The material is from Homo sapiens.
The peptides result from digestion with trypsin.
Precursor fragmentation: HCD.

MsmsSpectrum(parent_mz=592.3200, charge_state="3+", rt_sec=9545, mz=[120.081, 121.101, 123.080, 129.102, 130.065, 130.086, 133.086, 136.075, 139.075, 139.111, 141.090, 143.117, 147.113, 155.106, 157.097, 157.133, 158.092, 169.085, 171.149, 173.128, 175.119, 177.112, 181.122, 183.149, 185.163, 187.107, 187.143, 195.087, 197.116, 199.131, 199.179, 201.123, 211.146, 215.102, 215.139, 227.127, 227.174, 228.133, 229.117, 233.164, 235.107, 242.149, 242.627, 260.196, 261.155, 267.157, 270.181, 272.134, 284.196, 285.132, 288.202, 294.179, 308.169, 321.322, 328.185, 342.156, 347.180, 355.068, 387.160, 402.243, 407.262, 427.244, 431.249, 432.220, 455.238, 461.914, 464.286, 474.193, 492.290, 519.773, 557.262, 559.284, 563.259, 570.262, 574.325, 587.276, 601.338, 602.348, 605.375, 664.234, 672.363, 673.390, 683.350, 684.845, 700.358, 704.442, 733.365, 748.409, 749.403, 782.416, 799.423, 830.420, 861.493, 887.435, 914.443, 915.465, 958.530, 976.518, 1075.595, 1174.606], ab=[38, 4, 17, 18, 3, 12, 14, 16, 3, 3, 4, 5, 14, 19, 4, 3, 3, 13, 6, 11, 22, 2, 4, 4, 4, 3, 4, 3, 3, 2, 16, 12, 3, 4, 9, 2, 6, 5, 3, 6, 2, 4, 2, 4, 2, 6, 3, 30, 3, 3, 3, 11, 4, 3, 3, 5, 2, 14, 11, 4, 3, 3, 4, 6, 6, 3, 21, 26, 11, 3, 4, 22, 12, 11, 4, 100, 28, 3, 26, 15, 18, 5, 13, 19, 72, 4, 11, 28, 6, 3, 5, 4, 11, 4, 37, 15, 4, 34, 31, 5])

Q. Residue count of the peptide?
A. 15 residues.

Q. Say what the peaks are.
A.
147.113: y(1)
294.179: y(2)
407.262: y(3)
464.286: y(4)
601.338: y(5)
748.409: y(6)
861.493: y(7)
431.249: y(7)++
976.518: y(8)
1075.595: y(9)
272.134: b(2)
387.160: b(3)
474.193: b(4)
587.276: b(5)
700.358: b(6)
799.423: b(7)
914.443: b(8)
1174.606: b(10)
684.845: b(12)++
129.102: y(1)-H2O
130.086: y(1)-NH3
285.132: b(5)-H2O++
559.284: a(5)
672.363: a(6)
173.128: int(SI-CO)
187.107: int(VD-CO)
195.087: int(HG)
199.179: int(II-CO)
201.123: int(SI)
215.102: int(VD)
227.174: int(II)
229.117: int(DI)
308.169: int(HGL)
328.185: int(IVD)
342.156: int(FHG)
455.238: int(IFHG)
120.081: Imm-F

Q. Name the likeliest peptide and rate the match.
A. RN(deam)DSIIVDIFHGLFK
P(correct): 99%